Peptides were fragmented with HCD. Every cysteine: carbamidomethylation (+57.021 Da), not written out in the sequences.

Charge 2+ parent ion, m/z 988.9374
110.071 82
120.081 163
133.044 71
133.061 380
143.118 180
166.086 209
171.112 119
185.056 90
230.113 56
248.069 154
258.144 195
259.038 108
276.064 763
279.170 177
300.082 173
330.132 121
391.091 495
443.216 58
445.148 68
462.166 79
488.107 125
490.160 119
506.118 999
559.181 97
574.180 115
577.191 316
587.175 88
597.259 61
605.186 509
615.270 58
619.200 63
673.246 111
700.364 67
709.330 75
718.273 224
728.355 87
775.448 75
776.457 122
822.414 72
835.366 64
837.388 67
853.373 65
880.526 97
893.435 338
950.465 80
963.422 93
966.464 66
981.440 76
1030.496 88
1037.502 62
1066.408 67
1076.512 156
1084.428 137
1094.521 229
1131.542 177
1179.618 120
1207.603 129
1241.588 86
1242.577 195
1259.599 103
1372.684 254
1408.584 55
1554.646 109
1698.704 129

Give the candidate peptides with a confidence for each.
DCDDVLQTHPSGTQSGIF
Confidence in the match: 99%

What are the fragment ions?
166.09  y1
279.17  y2
893.44  y9
1030.50  y10
1131.54  y11
1259.60  y12
1372.68  y13
276.06  b2
391.09  b3
506.12  b4
605.19  b5
718.27  b6
1084.43  b9
1554.65  b14
1698.70  b16
1241.59  y12-H2O
1242.58  y12-NH3
488.11  b4-H2O
587.18  b5-H2O
1408.58  b13-H2O
248.07  a2
577.19  a5
143.12  internal-GI-CO
171.11  internal-GI
230.11  internal-QT
258.14  internal-SGI
330.13  internal-DDV
443.22  internal-DDVL
490.16  internal-CDDV
110.07  H immonium
120.08  F immonium
133.04  C(cam) immonium

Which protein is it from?
Fibrinogen alpha chain (FGA, P02671), residues 631 to 648.

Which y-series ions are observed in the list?
y1, y2, y9, y10, y11, y12 and y13.